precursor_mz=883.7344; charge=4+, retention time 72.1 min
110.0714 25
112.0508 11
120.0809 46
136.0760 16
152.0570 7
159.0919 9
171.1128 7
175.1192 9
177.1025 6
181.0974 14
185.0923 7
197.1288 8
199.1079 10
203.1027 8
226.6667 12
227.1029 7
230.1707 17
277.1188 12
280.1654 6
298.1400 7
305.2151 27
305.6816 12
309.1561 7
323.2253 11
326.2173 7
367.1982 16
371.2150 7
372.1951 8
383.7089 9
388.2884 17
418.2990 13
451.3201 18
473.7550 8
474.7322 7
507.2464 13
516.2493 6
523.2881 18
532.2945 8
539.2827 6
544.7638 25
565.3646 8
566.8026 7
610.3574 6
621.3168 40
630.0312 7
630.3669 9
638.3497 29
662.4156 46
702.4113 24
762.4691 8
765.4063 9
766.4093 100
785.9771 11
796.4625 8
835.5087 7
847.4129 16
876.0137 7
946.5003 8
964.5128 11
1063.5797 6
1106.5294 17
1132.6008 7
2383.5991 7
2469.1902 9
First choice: [TMTpro]-GGSDPETTGIQIWSEVFTVEK[TMTpro]PGGK[TMTpro] (0.90)
Elemental formula: C140[13C]21H254N32[15N]6O49
Calculated mass: 3530.9078 Da
Source protein: Atlastin-3 (ATL3, Q6DD88)
Taxon: Homo sapiens
Residues whose order the peaks leave open: G1-D4, P5-E6, T7-G9, I10-E15, F17-K21
Explained peaks: y(4) 662.42; F immonium 120.08; b(4) 621.32; cleaved tag 305.22; y(1) 451.32; b(9) 1106.53; b(6) 847.41; y(9)^2 785.98; W immonium 159.09; y(3) 565.36; internal TVEK[TMTpro] 762.47; y(10)^2 835.51; internal IWSE 516.25

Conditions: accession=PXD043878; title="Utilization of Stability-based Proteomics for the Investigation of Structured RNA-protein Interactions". Source organism: Homo sapiens. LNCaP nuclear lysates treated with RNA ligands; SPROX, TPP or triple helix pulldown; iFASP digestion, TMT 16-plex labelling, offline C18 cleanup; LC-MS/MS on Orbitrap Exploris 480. The sample: strain: LNCaP; material: nuclear lysate. The protein sample was treated with trypsin for digestion. Data were collected with HCD fragmentation on Orbitrap Exploris 480.